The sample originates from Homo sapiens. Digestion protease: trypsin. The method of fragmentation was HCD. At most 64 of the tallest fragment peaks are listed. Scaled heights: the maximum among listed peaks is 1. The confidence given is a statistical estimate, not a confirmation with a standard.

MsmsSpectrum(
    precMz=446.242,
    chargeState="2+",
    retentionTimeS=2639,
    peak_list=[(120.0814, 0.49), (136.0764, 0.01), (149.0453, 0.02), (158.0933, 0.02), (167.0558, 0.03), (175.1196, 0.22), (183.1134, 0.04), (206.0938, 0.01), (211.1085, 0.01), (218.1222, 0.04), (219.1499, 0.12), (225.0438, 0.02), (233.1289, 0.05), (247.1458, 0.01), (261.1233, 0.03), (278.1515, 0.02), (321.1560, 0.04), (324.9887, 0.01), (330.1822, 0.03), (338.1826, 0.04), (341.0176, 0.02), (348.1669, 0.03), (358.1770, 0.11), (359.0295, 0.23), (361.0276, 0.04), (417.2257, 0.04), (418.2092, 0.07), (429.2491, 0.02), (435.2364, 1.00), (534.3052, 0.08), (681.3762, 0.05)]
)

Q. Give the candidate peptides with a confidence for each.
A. [Gln->pyro-Glu]-QVFVPYR
How sure: very strong, 99%
Close rivals: none in contention

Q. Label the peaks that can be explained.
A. y1 at 175.1196, y2 at 338.1826, y3 at 435.2364, y4 at 534.3052, y5 at 681.3762, b2 at 211.1085, b3 at 358.1770, y1-NH3 at 158.0933, y2-NH3 at 321.1560, y3-H2O at 417.2257, y3-NH3 at 418.2092, a2 at 183.1134, a3 at 330.1822, internal-VF-CO at 219.1499, internal-PY-CO at 233.1289, internal-VF at 247.1458, internal-PY at 261.1233, imm F at 120.0814, imm Y at 136.0764

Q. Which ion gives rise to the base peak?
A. At m/z 435.2364 the ion is y3, which denotes the last 3 residues (PYR), charge 1+.